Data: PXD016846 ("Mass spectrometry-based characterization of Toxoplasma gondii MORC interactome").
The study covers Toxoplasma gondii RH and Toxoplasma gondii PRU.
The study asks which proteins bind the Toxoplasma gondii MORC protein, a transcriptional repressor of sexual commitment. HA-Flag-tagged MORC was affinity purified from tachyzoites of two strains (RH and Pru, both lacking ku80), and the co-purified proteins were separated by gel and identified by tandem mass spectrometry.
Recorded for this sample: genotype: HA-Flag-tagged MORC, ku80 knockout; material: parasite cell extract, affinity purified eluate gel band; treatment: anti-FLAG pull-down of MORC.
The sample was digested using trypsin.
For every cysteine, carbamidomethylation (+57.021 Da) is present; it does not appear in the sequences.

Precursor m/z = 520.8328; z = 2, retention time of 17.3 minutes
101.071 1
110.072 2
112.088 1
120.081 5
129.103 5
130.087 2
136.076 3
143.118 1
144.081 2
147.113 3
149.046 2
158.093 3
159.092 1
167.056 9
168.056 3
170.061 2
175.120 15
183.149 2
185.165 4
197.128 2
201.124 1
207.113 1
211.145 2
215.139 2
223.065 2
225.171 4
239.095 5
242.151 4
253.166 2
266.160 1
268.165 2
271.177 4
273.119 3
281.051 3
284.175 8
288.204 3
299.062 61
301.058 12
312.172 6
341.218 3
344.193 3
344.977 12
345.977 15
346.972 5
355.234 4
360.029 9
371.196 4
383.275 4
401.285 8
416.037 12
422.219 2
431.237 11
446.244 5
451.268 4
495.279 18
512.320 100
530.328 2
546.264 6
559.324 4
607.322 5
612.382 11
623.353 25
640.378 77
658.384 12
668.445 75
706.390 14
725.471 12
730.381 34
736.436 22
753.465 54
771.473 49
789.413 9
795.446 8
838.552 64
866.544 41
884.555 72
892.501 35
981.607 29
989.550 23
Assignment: RLLQELLR
Reliability: 99%
Other possibilities: none in contention
Modifications: none
Chemical formula: C46H85N15O12
Theoretical neutral mass: 1039.6502 Da
Cleavages seen: 7 of 7
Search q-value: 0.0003
Source protein: Uncharacterized protein (BN1205_062960, V4ZEN8)
Location: 1510-1517
Order not shown by the fragments: none
Annotated peaks:
512.320 precursor-NH3^2
640.378 b5
884.555 y7
838.552 a7
753.465 b6
771.473 y6
866.544 b7
623.353 b5-NH3
736.436 b6-NH3
175.120 y1
658.384 y5
725.471 a6
612.382 a5
401.285 y3
242.151 internal LQ
383.275 b3
355.234 internal LLQ
271.177 y2-NH3
288.204 y2
158.093 y1-NH3
253.166 b2-NH3
530.328 y4
112.088 imm R-NH3
101.071 imm Q